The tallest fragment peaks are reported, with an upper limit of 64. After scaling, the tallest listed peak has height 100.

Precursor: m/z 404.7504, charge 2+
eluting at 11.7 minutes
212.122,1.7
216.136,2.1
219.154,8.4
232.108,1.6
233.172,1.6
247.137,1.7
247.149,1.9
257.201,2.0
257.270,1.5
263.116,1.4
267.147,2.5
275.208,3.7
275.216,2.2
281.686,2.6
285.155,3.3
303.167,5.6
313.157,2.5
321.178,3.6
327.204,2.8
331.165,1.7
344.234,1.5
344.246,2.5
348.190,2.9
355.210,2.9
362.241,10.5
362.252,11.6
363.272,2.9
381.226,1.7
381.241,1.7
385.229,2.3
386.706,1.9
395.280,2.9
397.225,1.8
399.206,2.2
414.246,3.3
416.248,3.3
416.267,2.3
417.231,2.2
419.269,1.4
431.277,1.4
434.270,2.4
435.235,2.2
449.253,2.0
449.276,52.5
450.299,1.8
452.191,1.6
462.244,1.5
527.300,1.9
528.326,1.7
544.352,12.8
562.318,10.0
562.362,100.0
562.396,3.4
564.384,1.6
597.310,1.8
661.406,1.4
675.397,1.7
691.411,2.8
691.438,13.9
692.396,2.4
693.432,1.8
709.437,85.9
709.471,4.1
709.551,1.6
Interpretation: VFLSSKK - almost certain
Modifications: none; Chemical formula: C38H65N9O10; Calculated mass: 807.4854 Da; Explained intensity: 69%; Measured neutral mass: 807.486 Da; Order not shown by the fragments: none
What each peak is: 216.136 = y4-H2O^2; 219.154 = a2; 247.149 = b2; 257.201 = y2-H2O; 275.208 = y2; 281.686 = y5^2; 303.167 = int(SSK); 344.234 = y3-H2O; 355.210 = y6^2; 362.241 = y3; 449.276 = y4; 544.352 = y5-H2O; 562.362 = y5; 691.411 = y6-H2O; 692.396 = y6-NH3; 709.437 = y6

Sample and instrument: Taxon: Arabidopsis thaliana. Conditions of this sample: material: seedlings; time: 10 days; extract: anti-GFP immunoprecipitation. Digestion enzyme: trypsin. Instrument: timsTOF Pro, CID.